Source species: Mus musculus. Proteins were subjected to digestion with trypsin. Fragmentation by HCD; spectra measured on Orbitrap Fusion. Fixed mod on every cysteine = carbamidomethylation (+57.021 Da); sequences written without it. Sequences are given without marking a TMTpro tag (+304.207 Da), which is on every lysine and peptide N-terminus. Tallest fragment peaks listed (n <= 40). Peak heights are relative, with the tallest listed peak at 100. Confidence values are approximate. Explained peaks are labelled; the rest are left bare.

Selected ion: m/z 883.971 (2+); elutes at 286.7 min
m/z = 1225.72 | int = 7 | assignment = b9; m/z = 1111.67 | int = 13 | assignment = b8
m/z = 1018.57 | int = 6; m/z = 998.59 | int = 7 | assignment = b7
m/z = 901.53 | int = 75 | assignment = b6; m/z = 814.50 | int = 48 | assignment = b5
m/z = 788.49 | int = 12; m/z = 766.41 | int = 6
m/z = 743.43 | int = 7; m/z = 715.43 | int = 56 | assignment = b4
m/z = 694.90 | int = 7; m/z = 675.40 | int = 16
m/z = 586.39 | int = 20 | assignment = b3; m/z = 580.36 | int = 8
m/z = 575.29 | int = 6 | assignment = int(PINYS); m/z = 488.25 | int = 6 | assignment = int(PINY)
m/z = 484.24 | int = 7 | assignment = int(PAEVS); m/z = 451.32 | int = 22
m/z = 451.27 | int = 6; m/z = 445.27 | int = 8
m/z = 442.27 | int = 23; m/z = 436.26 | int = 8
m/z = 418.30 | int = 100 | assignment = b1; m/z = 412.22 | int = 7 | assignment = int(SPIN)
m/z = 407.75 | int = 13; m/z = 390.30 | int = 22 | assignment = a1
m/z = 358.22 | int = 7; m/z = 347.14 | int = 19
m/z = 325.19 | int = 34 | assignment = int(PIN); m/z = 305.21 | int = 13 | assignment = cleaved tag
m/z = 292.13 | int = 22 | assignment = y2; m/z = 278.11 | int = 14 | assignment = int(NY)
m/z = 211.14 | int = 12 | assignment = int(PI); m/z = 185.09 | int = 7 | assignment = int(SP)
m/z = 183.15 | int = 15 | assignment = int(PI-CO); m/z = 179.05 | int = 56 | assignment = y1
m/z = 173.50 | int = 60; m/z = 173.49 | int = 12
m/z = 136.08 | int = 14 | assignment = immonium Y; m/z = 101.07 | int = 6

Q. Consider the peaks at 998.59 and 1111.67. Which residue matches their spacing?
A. Delta = 113.08; match: leucine or isoleucine (L/I) (residue mass 113.08).

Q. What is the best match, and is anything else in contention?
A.
1) LPAEVSPINYSLC, 99%

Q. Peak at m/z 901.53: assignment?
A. The ion at m/z 901.53 is b6, corresponding to the first 6 residues (LPAEVS), charge 1+.

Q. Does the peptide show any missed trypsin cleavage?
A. There are none.

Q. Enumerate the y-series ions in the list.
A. y1 and y2.

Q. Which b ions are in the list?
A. b1, b3, b4, b5, b6, b7, b8 and b9.